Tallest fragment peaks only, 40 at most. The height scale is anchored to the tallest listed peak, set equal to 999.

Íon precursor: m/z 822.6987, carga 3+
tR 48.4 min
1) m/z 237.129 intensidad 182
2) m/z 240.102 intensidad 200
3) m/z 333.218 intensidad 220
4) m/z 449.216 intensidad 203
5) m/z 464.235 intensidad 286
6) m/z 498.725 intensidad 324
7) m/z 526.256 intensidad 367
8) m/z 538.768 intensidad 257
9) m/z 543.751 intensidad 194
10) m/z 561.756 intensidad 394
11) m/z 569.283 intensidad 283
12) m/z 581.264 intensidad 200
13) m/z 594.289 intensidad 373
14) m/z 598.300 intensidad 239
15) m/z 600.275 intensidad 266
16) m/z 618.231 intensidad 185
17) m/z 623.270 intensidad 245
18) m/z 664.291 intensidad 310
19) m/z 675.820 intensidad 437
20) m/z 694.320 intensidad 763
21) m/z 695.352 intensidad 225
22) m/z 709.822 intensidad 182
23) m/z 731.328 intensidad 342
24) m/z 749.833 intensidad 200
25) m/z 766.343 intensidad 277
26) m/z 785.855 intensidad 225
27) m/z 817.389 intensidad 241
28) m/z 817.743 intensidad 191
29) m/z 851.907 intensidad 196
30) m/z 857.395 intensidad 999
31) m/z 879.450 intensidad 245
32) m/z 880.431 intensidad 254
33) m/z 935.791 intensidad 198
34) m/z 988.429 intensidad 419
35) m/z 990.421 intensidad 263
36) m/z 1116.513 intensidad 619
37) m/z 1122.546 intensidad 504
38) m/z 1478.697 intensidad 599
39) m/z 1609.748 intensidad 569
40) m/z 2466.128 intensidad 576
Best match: EYRDTTLN[+0.9840]GAVEQMYTEMASR, 85%
Modified residues: deamidation on N8
Molecular formula: C102H160N28O39S2
Error: -3.9 ppm
Share of listed intensity explained: 48%
Cleavages seen: 9 of 20
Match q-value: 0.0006
Neutral mass: 2465.074 Da
Residues the ladder does not order: E1-R3, D4-T6, L7-A10, T16-E17, M18-R21
Assignments:
449.22: b3
464.24: y4
561.76: b10^2+
623.27: y10^2+
664.29: y11-17^2+
675.82: b12^2+
694.32: y6
731.33: b13-17^2+
766.34: b6
857.40: y7
988.43: y8
1478.70: b13
1609.75: b14
2466.13: precursor

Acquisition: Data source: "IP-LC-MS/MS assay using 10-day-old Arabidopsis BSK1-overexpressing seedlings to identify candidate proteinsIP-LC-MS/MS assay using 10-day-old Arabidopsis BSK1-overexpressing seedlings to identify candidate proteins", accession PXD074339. Sample: Arabidopsis thaliana. Recorded for this sample: material: seedlings; time: 10 days; extract: anti-GFP immunoprecipitation. Proteins were proteolysed with trypsin. Setup: timsTOF Pro, CID.